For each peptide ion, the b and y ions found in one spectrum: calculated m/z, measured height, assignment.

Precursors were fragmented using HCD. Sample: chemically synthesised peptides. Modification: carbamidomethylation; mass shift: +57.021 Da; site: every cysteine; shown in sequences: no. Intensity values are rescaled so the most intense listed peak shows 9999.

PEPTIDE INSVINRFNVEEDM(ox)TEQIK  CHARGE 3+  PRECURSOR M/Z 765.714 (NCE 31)
[147.113,4216] y1
[228.134,8676] b2
[260.197,3132] y2
[315.166,3735] b3
[388.255,1806] y3
[414.235,843] b4
[517.298,1445] y4
[529.791,602] b9 2+
[618.346,2048] y5
[765.381,9999] y6
[797.463,482] b7
[827.891,723] y13 2+
[880.408,2289] y7
[884.912,3132] y14 2+
[941.454,8193] y15 2+
[990.988,2890] y16 2+
[1009.451,3132] y8
[1034.504,8432] y17 2+
[1058.574,1566] b9
[1091.526,4577] y18 2+
[1138.493,2169] y9
[1237.562,1084] y10
[1286.685,843] b11

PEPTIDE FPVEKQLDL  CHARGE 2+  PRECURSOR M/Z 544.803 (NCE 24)
[132.102,400] y1
[245.128,1400] b2
[247.129,1200] y2
[344.197,500] b3
[360.213,100] y3
[421.742,400] b7 2+
[422.742,400] y7 2+
[471.269,9999] y8 2+
[473.239,300] b4
[479.256,3601] b8 2+
[488.271,1000] y4
[601.334,200] b5
[616.366,500] y5
[729.393,300] b6
[745.409,1500] y6
[842.477,900] b7
[844.477,2600] y7
[941.530,800] y8
[957.504,500] b8

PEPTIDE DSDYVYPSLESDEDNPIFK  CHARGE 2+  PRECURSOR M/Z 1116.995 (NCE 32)
[203.066,600] b2
[294.181,1100] y2
[318.093,7699] b3
[481.157,6401] b4
[504.318,2600] y4
[580.225,3300] b5
[618.361,2300] y5
[733.388,700] y6
[743.288,600] b6
[745.854,1100] y13 2+
[827.386,1200] y14 2+
[862.430,900] y7
[977.457,900] y8
[1064.490,1899] y9
[1193.532,1200] y10
[1306.616,800] y11
[1393.648,800] y12
[1490.701,9999] y13
[1653.764,2500] y14

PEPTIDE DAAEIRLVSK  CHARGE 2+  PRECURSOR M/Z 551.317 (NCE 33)
[147.113,3401] y1
[187.071,9999] b2
[234.145,7797] y2
[258.108,3401] b3
[328.672,900] b6 2+
[333.213,800] y3
[358.245,900] y6 2+
[385.214,300] b7 2+
[387.151,1500] b4
[422.766,900] y7 2+
[446.297,500] y4
[458.285,5698] y8 2+
[493.803,4299] y9 2+
[500.235,100] b5
[602.398,1800] y5
[656.336,1400] b6
[715.482,3300] y6
[769.420,1999] b7
[844.525,3401] y7
[868.489,3100] b8
[915.562,4099] y8
[955.521,1400] b9

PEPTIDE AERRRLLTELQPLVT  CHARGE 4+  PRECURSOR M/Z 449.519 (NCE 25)
[120.066,1300] y1
[219.134,500] y2
[375.888,200] b9 3+
[413.582,400] b10 3+
[456.269,9999] b11 3+
[488.620,1700] b12 3+
[526.314,1100] b13 3+
[559.337,200] b14 3+
[619.870,400] b10 2+
[683.899,4399] b11 2+
[788.968,1200] b13 2+

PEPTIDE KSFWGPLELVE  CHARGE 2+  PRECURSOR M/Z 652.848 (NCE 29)
[148.060,5800] y1
[216.134,200] b2
[247.129,6401] y2
[352.182,200] b6 2+
[360.213,500] y3
[363.203,500] b3
[408.724,400] b7 2+
[473.245,3000] b8 2+
[489.255,200] y4
[529.787,2099] b9 2+
[549.282,1500] b4
[579.321,500] b10 2+
[606.303,700] b5
[699.392,300] y6
[756.414,400] y7
[816.440,1300] b7
[942.493,200] y8
[945.483,7699] b8
[1058.567,9999] b9
[1157.635,1999] b10

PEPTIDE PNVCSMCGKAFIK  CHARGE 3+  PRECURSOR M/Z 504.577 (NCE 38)
[147.113,6098] y1
[212.103,9999] b2
[260.197,2199] y2
[311.171,3501] b3
[407.265,1500] y3
[412.228,1100] y7 2+
[471.202,1300] b4
[477.749,500] y8 2+
[478.302,2500] y4
[521.265,800] y9 2+
[553.233,700] b10 2+
[558.234,1200] b5
[601.280,1600] y10 2+
[606.397,600] y5
[650.814,300] y11 2+
[663.419,2900] y6
[689.275,400] b6
[707.836,100] y12 2+
[823.449,3100] y7
[849.305,100] b7
[906.327,200] b8
[954.490,1200] y8
[1034.422,200] b9
[1041.522,1899] y9
[1201.553,1400] y10